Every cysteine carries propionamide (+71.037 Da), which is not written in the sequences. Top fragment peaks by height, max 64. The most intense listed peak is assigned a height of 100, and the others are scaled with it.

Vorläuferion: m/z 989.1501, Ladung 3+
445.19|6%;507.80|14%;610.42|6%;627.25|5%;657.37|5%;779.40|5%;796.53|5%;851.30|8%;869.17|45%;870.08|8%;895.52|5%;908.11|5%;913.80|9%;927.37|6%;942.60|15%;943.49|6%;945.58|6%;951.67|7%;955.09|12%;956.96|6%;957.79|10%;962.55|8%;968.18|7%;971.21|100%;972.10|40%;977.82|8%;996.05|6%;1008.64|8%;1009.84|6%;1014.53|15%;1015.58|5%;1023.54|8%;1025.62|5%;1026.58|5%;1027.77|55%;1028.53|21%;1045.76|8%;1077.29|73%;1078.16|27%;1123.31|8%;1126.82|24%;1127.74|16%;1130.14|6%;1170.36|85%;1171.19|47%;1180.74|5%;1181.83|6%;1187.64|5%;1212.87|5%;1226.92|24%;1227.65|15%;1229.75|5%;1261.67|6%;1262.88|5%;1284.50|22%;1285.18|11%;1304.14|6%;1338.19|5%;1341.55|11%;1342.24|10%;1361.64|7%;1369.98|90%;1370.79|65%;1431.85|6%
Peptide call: NIGNDISVVIGM(ox)PSLFYDPENVDERR (90%)
Modified residues: oxidation on M12
Calculated monoisotopic mass: 2964.4287 Da
Error: -0.1 ppm
Bond coverage: 12 of 25
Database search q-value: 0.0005
Precursor neutral mass: 2964.428 Da
Order taken from the database: N1-I2, P13-D18, P19-R26
Matched peaks:
445.19|6% [n/a];507.80|14% [y8²⁺];610.42|6% [n/a];627.25|5% [b6];657.37|5% [y5-NH3];779.40|5% [n/a];796.53|5% [n/a];851.30|8% [n/a];869.17|45% [y14²⁺];870.08|8% [n/a];895.52|5% [b9-NH3];908.11|5% [n/a];913.80|9% [y24³⁺];927.37|6% [n/a];942.60|15% [y15²⁺];943.49|6% [n/a];945.58|6% [n/a];951.67|7% [n/a];955.09|12% [n/a];956.96|6% [n/a];957.79|10% [n/a];962.55|8% [n/a];968.18|7% [n/a];971.21|100% [y16²⁺];972.10|40% [n/a];977.82|8% [n/a];996.05|6% [n/a];1008.64|8% [n/a];1009.84|6% [n/a];1014.53|15% [y8];1015.58|5% [y8 isotope];1023.54|8% [n/a];1025.62|5% [b10];1026.58|5% [n/a];1027.77|55% [y17²⁺];1028.53|21% [n/a];1045.76|8% [n/a];1077.29|73% [y18²⁺];1078.16|27% [n/a];1123.31|8% [n/a];1126.82|24% [y19²⁺];1127.74|16% [n/a];1130.14|6% [n/a];1170.36|85% [y20²⁺];1171.19|47% [n/a];1180.74|5% [n/a];1181.83|6% [n/a];1187.64|5% [n/a];1212.87|5% [n/a];1226.92|24% [y21²⁺];1227.65|15% [n/a];1229.75|5% [b12];1261.67|6% [n/a];1262.88|5% [n/a];1284.50|22% [y22²⁺];1285.18|11% [n/a];1304.14|6% [n/a];1338.19|5% [n/a];1341.55|11% [y23²⁺];1342.24|10% [n/a];1361.64|7% [n/a];1369.98|90% [y24²⁺];1370.79|65% [n/a];1431.85|6% [n/a]

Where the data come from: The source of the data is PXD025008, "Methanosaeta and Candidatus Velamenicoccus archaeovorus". Metaproteomics of a methanogenic limonene-degrading enrichment culture containing Methanosaeta and the Omnitrophica (OP3) epibiont Candidatus Velamenicoccus archaeovorus, to study its predatory metabolism. Two replicate cultures were split by differential centrifugation into three cell fractions (10kS cells, 100S aggregates, 100S cells), each separated by SDS-PAGE into 10 gel slices. The proteins underwent trypsin digestion. Fragment spectra were generated by CID and measured on LTQ Orbitrap Velos. Low-resolution MS/MS; allow 0.5 m/z on fragment masses.